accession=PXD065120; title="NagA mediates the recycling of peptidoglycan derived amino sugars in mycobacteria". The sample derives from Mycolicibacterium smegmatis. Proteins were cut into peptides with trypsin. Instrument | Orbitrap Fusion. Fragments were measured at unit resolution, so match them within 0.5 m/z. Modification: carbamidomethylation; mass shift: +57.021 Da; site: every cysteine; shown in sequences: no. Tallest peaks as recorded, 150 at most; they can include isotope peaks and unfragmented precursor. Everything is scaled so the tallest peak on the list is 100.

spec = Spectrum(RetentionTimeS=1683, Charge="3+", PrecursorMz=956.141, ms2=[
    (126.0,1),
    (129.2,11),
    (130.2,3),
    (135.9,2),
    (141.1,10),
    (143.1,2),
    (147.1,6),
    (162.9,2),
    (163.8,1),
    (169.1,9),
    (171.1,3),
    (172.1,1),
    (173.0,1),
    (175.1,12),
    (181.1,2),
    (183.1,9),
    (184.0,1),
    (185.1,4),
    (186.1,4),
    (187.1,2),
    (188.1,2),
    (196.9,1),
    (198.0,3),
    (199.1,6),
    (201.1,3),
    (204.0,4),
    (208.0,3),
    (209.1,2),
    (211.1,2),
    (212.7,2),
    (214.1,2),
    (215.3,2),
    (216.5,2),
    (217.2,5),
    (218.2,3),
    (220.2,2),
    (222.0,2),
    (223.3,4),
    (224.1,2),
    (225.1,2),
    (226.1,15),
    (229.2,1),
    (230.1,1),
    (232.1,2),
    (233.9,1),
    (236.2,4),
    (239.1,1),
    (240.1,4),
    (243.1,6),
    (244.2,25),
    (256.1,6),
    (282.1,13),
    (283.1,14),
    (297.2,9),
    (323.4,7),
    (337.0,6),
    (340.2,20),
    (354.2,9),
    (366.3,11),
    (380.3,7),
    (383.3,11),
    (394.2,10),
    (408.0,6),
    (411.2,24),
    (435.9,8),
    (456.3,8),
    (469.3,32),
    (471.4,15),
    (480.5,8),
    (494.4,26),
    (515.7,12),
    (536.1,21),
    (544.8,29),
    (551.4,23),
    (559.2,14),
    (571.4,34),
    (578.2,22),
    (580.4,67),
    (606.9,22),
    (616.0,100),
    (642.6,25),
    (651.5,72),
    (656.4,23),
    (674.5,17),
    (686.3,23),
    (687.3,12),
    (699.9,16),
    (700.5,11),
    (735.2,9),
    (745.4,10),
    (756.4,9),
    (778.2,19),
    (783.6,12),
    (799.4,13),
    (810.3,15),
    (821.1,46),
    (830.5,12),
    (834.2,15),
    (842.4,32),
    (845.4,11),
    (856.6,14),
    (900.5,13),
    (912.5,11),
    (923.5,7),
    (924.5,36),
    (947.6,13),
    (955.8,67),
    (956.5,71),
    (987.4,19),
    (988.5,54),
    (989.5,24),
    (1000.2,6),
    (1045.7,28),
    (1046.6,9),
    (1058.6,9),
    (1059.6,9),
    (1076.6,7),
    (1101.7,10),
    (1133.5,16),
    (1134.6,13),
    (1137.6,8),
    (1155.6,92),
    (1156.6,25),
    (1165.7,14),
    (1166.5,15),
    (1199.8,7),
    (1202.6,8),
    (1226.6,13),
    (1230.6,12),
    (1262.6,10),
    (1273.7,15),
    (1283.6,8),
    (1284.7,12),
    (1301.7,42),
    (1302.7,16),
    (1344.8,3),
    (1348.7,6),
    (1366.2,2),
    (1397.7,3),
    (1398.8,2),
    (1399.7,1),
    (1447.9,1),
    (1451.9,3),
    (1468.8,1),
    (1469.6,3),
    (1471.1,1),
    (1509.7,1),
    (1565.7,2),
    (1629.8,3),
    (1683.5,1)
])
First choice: (ac)-SAPTTRPPHTAAAPANGAPASTSDQPQPK
How sure: 99%
PTMs: acetylation on the N-terminus | Chemical formula: C121H192N38O43 | Bonds covered: 16 of 28 | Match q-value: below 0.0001 | Protein match: Acetolactate synthase (ilvB, I7FZV4) | Location: 2-30 | Organism: Mycolicibacterium smegmatis | Observed mass: 2865.401 Da | Order not shown by the fragments: S1-A2, P3-R6, P7-T10, A20-S21, S23-Q25, P26-Q27
Identified fragments:
  129.2 y1-H2O
  147.1 y1
  183.1 b2-H2O
  201.1 b2
  226.1 y2-H2O
  244.2 y2
  469.3 y4
  494.4 b9^2+ or y9^2+
  544.8 b10^2+
  571.4 b18^3+
  580.4 b11^2+ or y5-NH3
  616.0 b12^2+
  642.6 y13^2+ or b13-H2O^2+
  651.5 b13^2+
  656.4 b6
  735.2 y15^2+ or b15^2+
  783.6 y16^2+ or b16-H2O^2+
  799.4 y7
  821.1 b17^2+
  856.6 b18^2+
  900.5 y8
  987.4 y9 or b9
  1000.2 y21-H2O^2+
  1058.6 y10
  1137.6 y11-H2O
  1155.6 y11
  1156.6 y11 isotope
  1199.8 b25^2+
  1202.6 a12
  1226.6 y12
  1230.6 b12
  1273.7 a13
  1283.6 y13
  1284.7 b13-NH3
  1301.7 b13
  1302.7 b13 isotope
  1397.7 y14
  1398.8 b14
  1399.7 b14 isotope
  1468.8 y15